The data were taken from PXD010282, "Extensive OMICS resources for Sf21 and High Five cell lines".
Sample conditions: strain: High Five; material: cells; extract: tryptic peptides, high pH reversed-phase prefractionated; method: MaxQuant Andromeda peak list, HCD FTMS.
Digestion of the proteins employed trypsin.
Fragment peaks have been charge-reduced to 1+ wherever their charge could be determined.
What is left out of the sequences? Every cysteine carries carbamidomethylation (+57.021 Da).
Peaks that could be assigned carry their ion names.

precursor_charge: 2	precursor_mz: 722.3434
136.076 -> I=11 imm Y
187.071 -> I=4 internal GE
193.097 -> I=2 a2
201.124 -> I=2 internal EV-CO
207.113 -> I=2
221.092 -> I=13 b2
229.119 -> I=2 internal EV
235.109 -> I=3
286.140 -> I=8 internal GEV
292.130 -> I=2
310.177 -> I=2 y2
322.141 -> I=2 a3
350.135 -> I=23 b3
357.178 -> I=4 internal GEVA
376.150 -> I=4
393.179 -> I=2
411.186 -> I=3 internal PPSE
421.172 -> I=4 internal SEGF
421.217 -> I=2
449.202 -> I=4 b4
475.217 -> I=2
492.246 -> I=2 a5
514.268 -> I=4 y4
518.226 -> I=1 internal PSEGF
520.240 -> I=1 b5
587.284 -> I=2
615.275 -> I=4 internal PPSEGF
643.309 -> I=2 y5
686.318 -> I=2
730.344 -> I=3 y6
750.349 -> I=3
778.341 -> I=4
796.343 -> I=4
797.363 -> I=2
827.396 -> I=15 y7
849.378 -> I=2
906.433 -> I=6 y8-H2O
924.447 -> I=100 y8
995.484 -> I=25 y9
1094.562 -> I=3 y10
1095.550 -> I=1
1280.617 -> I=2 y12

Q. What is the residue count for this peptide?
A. Residue count: 13.

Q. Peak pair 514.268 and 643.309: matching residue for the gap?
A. Subtraction gives 129.041, which matches the residue mass of glutamate (E) (129.043).

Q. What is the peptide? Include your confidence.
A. YGEVAPPSEGFYK
Confidence: 99%